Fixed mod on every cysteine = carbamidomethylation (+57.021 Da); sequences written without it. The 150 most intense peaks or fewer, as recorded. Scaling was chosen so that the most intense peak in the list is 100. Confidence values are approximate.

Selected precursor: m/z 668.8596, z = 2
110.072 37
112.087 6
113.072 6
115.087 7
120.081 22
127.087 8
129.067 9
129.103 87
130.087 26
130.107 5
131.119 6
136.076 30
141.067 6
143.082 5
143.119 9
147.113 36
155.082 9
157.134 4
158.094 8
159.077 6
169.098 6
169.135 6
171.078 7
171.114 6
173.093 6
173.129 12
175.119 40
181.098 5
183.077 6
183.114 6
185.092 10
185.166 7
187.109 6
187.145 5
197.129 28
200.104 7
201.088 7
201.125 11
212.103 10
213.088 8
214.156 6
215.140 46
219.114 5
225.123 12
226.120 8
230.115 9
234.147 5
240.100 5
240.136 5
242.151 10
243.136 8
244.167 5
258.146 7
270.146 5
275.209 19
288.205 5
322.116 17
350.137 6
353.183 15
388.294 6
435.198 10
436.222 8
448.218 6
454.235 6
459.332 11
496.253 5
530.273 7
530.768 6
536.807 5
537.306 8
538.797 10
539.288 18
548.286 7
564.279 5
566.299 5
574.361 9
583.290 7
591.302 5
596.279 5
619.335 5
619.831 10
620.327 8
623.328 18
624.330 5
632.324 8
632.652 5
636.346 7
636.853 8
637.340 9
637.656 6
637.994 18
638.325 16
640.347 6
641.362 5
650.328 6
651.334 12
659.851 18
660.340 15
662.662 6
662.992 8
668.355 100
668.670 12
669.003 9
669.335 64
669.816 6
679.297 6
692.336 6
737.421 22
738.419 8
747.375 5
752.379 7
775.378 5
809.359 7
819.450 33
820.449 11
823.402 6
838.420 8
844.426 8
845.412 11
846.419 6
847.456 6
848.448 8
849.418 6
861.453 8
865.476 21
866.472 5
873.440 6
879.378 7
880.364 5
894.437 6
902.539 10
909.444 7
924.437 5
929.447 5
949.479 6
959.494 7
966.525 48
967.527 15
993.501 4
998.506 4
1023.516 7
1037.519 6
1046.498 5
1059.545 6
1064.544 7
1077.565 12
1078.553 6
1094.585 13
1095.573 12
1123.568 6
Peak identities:
  147.113 y1+ +K
  275.209 y2+ +K
  388.294 y3+ +L
  459.332 y4+ +A
  574.361 y5+ +D
  737.421 y6+ +Y
  865.476 y7+ +Q
  966.525 y8+ +T
  1094.585 y9+ +Q
  243.136 b2+ +EL
  129.103 y1-H2O+
  130.087 y1-NH3+
  848.448 y7-NH3+
  1077.565 y9-NH3+
  538.797 y9-H2O++
  539.288 y9-NH3++
  225.123 b2-H2O+
  353.183 b3-H2O+
  454.235 b4-H2O+
  215.140 a2+
  659.851 precursor-H2O++
  660.340 precursor-NH3++
  350.137 internal-YDA
  136.076 imm(Y)
  130.107 y1-H2O+ iso1
  738.419 y6+ iso1
  866.472 y7+ iso1
  967.527 y8+ iso1
Top candidate: ELQTQYDALKK
Assignment confidence: almost certain, 99%
Also possible: none close
Mods: none | Chemical formula: C59H97N15O20 | Error: +0.9 ppm | Source protein: Unconventional myosin-XVIIIa (MYO18A, Q92614) | Protein's organism: Homo sapiens | Neutral mass: 1335.705 Da | Stretches of unproven order: E1-L2

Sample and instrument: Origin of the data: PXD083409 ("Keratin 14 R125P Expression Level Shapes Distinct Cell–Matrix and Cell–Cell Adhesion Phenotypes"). The sample material stems from Homo sapiens. Sample details: material: integrin adhesion complexes from keratinocytes; time: 72 h culture; extract: DTBP-crosslinked integrin adhesion complex isolation, in-gel trypsin digestion. Proteolysis was carried out with trypsin. The experiment used Q Exactive HF as its mass spectrometer.